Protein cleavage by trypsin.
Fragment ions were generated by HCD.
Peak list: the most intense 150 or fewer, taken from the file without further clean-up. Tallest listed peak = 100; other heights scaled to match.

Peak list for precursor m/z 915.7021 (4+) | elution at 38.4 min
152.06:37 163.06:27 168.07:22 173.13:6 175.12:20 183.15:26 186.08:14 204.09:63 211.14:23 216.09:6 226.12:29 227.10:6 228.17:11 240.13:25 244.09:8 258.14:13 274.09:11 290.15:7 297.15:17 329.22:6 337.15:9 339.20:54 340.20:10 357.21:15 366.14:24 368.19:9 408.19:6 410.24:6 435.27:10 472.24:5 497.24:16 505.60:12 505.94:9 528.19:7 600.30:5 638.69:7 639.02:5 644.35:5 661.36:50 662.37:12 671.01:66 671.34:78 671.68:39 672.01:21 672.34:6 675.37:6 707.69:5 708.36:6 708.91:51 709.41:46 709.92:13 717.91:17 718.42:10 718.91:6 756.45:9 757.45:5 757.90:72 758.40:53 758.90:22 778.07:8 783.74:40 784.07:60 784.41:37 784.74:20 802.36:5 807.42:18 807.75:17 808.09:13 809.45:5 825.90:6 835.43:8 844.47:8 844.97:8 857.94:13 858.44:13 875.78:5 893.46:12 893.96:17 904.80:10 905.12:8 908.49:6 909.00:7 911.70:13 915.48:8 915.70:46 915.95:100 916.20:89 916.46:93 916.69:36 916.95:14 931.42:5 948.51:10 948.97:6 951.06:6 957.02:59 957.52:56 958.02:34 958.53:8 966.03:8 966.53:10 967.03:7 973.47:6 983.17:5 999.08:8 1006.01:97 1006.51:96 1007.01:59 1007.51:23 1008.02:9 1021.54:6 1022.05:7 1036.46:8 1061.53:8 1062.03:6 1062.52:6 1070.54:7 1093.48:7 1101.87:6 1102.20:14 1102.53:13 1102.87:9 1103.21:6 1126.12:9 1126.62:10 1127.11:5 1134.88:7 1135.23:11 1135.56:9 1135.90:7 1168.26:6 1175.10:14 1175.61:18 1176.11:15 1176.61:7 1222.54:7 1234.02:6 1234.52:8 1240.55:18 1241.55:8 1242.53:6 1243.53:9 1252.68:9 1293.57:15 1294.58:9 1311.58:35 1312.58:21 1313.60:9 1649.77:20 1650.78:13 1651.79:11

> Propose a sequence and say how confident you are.
ASVVDQDSFSGFAPLQPQAAEPPPRPKT[Phospho]PEIFR
Match probability: 99%
Next best: none found

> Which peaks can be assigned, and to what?
y1 175.12, PL-CO internal 183.15, PL internal 211.14, QP internal 226.12, EP internal 227.10, b3-H2O 240.13, DQ internal 244.09, b3 258.14, PQA internal 297.15, a4 329.22, b4-H2O 339.20, b4-H2O 13C 340.20, b4 357.21, PQAA internal 368.19, APLQ internal 410.24, y3 435.27, b5 472.24, PQAAE internal 497.24, y12+++ 505.60, y12+++ 13C 505.94, b6 600.30, y5 661.36, y5 13C 662.37, y17+++ 671.01, y17+++ 13C 671.34, y17+++ 13C2 671.68, y17+++ 13C3 672.01, y12-H3PO4++ 708.91, y12-H3PO4++ 13C 709.41, y12-H3PO4++ 13C2 709.92, y12++ 757.90, y12++ 13C 758.40, y12++ 13C2 758.90, y20+++ 783.74, y20+++ 13C 784.07, y20+++ 13C2 784.41, y20+++ 13C3 784.74, b8 802.36, y21+++ 807.42, y21+++ 13C 807.75, y21+++ 13C2 808.09, y15-H3PO4++ 844.47, y15-H3PO4++ 13C 844.97, y14++ 857.94, y14++ 13C 858.44, y15++ 893.46, y15++ 13C 893.96, y16-H3PO4++ 908.49, y16-H3PO4++ 13C 909.00, precursor++++ 915.70, precursor++++ 13C 915.95, precursor++++ 13C2 916.20, precursor++++ 13C3 916.46, b9-H2O 931.42, y16-NH3++ 948.97, y17-H3PO4++ 957.02, y17-H3PO4++ 13C 957.52, y17-H3PO4++ 13C2 958.02, y17-H3PO4++ 13C3 958.53, y17++ 1006.01, y17++ 13C 1006.51, y17++ 13C2 1007.01, y17++ 13C3 1007.51, b10 1036.46, y18-NH3++ 1061.53, y18-NH3++ 13C 1062.03, b11 1093.48, y29+++ 1101.87, y29+++ 13C 1102.20, y29+++ 13C2 1102.53, y29+++ 13C3 1102.87, y20-H3PO4++ 1126.12, y20-H3PO4++ 13C 1126.62, y30+++ 1134.88, y30+++ 13C 1135.23, y30+++ 13C2 1135.56, y30+++ 13C3 1135.90, y20++ 1175.10, y20++ 13C 1175.61, y20++ 13C2 1176.11, y20++ 13C3 1176.61, b12-H2O 1222.54, b12 1240.55, b12 13C 1241.55, b13-H2O 1293.57, b13-H2O 13C 1294.58, b13 1311.58, b13 13C 1312.58, b16 1649.77, b16 13C 1650.78, b16 13C2 1651.79

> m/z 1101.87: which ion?
m/z 1101.87 corresponds to y29+++, i.e. the last 29 residues (DQDSFSGFAPLQPQAAEPPPRPKTPEIFR), charge 3+.

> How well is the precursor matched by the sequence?
-0.8 ppm, based on a calculated m/z of 915.7028.

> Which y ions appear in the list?
y1, y3, y5, y12, y14, y15, y17, y20, y21, y29 and y30.

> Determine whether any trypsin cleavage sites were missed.
The enzyme failed to cut after K27, giving a count of 1.